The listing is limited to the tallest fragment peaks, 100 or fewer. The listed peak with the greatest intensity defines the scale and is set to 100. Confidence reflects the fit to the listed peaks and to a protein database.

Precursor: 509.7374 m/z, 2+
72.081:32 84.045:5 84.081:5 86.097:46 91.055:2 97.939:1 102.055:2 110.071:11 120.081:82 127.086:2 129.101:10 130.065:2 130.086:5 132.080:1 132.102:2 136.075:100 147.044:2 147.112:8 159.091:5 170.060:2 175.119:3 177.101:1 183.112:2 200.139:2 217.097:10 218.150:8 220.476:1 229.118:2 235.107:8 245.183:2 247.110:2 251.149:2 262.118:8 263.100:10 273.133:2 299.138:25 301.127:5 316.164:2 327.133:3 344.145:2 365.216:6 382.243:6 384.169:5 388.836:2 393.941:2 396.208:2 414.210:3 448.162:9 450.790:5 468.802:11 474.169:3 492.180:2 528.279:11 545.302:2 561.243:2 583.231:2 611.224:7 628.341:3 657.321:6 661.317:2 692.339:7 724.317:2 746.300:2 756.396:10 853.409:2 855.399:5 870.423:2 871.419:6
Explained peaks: 132.102 y_1 +L | 245.183 y_2 +I | 382.243 y_3 +H | 545.302 y_4 +Y | 692.339 y_5 +M(ox) | 855.399 y_6 +Y | 327.133 b_2 +YY | 474.169 b_3 +M(ox) | 628.341 y_5-CH4SO | 299.138 a_2 | 414.210 internal-YHI | 448.162 internal-M(ox)YH | 561.243 internal-M(ox)YHI | 611.224 internal-YM(ox)YH | 86.097 Imm-L/I | 110.071 Imm-H | 136.075 Imm-Y
Putative IDs:
* YYM(ox)YHIL | fairly high, 90%
Chemical formula: C50H67N9O12S
Intensity explained: 43%
Backbone bonds with an ion: 6 of 6
Organism: Saccharomyces cerevisiae
Observed mass: 1017.460 Da
Specificity: one end was not made by the enzyme

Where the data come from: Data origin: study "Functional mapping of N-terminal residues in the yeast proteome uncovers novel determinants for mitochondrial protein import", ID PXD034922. Sample source (organism): Saccharomyces cerevisiae. The sample: strain: BY4741; material: cells; genotype: ARD1-protein A tagged; treatment: bait Ard1p (NatA); extract: IgG affinity purification of translating ribosomes (sel-TRAP). The digestion used trypsin. Recorded with HCD fragmentation (instrument: Q Exactive).